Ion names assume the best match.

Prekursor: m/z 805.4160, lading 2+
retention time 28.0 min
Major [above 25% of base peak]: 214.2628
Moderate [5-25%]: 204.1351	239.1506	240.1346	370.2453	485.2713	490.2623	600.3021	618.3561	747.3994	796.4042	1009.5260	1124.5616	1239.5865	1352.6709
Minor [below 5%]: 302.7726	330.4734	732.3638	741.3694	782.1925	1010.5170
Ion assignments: 204.1351: y2+, 239.1506: b2-H2O+, 240.1346: b2-NH3+, 370.2453: b3+, 485.2713: b4+, 490.2623: y5+, 600.3021: b5+, 618.3561: y6+, 732.3638: y13-NH3++, 747.3994: y7+, 796.4042: parent-NH3++, 1009.5260: y9+, 1124.5616: y10+, 1239.5865: y11+, 1352.6709: y12+
Best candidate: KQIN(deam)DYVEKGTQGK as its M+1 isotope
P(correct): 90%
Other candidates: -
Chemical formula: C69H113N19O25
Calculated monoisotopic mass: 1607.8155 Da
Cleavages seen: 8 of 13
Residues the ladder does not order: K1-Q2, Y6-V7, G10-Q12, G13-K14

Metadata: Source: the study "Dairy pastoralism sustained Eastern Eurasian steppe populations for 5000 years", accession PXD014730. Organism(s): Homo sapiens. Ancient dental calculus from individuals at archaeological sites in the Eastern Eurasian steppe was analysed by shotgun proteomics to detect dietary milk proteins. The aim was to date the onset of ruminant and horse dairying across about 5000 years. Experimental condition: material: dental calculus; extract: demineralized, SP3 protein extraction. Protease: trypsin. The experiment used Q Exactive as its mass spectrometer.